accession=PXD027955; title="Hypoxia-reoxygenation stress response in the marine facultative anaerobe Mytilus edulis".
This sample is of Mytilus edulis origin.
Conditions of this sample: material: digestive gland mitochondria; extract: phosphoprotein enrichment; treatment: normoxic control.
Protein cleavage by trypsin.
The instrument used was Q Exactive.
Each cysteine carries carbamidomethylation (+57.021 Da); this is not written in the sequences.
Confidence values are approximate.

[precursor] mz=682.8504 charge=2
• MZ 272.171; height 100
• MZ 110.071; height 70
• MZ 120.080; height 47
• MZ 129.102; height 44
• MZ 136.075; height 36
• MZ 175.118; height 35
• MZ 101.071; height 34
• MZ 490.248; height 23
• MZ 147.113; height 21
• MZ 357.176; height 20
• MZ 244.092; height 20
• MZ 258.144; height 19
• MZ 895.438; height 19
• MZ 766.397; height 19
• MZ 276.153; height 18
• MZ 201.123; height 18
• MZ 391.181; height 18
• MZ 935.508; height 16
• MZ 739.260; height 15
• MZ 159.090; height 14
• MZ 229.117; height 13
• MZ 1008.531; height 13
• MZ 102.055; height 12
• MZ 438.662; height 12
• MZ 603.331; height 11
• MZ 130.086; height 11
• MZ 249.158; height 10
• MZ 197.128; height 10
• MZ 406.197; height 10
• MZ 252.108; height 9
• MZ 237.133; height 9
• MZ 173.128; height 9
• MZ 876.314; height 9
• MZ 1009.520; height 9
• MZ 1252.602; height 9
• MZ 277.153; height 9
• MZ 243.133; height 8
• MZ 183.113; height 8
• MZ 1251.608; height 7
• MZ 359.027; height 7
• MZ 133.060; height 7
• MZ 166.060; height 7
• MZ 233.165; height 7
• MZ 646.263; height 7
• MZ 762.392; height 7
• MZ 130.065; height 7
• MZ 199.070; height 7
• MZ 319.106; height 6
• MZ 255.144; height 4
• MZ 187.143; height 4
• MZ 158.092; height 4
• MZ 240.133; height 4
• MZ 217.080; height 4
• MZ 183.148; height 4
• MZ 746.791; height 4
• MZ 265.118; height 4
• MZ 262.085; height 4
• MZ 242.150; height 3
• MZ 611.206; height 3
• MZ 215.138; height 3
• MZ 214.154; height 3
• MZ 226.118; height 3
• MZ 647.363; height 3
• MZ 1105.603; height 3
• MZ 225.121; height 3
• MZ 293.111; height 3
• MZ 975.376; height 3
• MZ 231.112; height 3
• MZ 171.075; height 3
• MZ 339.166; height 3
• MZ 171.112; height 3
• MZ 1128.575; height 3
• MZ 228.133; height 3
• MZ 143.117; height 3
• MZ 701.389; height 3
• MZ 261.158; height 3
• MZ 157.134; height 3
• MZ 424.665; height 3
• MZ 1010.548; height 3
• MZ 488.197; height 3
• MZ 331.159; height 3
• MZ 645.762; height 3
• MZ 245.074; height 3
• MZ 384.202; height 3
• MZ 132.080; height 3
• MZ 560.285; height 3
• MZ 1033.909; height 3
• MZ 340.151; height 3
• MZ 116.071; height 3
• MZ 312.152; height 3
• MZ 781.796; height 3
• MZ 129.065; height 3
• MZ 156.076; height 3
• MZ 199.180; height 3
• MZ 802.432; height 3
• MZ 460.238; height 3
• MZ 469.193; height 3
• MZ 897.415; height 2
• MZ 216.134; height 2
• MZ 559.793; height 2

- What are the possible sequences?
  IDQLEYIVDEK (99%)

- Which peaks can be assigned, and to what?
  129.102 is y1-H2O, 136.075 is immonium Y, 101.071 is immonium Q, 490.248 is y4, 147.113 is y1, 357.176 is b3, 258.144 is y2-H2O, 895.438 is y7, 766.397 is y6, 276.153 is y2, 201.123 is a2, 391.181 is y3, 229.117 is b2, 1008.531 is y8, 102.055 is immonium E, 603.331 is y5, 130.086 is y1-NH3, 406.197 is int LEY, 1252.602 is y10 isotope, 1251.608 is y10, 339.166 is b3-H2O, 560.285 is y9-NH3^2, 340.151 is b3-NH3, 559.793 is y9-H2O^2

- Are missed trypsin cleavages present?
  No site was missed.

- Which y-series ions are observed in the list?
  y1, y2, y3, y4, y5, y6, y7, y8 and y10.